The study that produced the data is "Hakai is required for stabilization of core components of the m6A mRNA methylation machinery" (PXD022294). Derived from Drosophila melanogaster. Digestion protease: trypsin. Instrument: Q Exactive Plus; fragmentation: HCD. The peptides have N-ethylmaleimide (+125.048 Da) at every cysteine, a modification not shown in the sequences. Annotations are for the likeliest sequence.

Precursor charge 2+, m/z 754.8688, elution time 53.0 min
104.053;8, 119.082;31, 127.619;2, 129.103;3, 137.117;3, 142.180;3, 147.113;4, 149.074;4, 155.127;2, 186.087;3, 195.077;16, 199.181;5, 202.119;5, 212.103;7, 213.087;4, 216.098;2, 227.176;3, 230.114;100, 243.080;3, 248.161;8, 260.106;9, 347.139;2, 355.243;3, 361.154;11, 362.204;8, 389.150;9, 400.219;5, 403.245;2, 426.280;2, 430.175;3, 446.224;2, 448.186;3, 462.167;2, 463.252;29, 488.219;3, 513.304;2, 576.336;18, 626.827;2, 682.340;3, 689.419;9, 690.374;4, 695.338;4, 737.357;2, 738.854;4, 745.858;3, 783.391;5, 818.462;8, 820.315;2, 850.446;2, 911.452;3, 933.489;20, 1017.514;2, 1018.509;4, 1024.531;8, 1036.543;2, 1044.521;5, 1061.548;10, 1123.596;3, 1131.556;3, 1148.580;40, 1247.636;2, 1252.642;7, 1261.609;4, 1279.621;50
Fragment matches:
  147.113 y1
  248.161 y2
  362.204 y3
  463.252 y4
  576.336 y5
  689.419 y6
  818.462 y7
  933.489 y8
  1061.548 y9
  1148.580 y10
  1279.621 y11
  230.114 b2
  361.154 b3
  448.186 b4
  820.315 b7
  129.103 y1-H2O
  446.224 y4-NH3
  1044.521 y9-NH3
  1131.556 y10-NH3
  1261.609 y11-H2O
  695.338 y12-H2O(2+)
  212.103 b2-H2O
  213.087 b2-NH3
  430.175 b4-H2O
  202.119 a2
  745.858 parent-H2O(2+)
  199.181 internal-II-CO
  216.098 internal-SQ
  227.176 internal-II
  260.106 internal-QM
  347.139 internal-QMS
  462.167 internal-MSQD
  104.053 immonium M
Call: TQMSQDEIITNTK (99%)
PTMs: none; Elemental formula: C61H105N17O25S; Mass error: +2.8 ppm; Protein's organism: Drosophila melanogaster; Order taken from the database: T1-Q2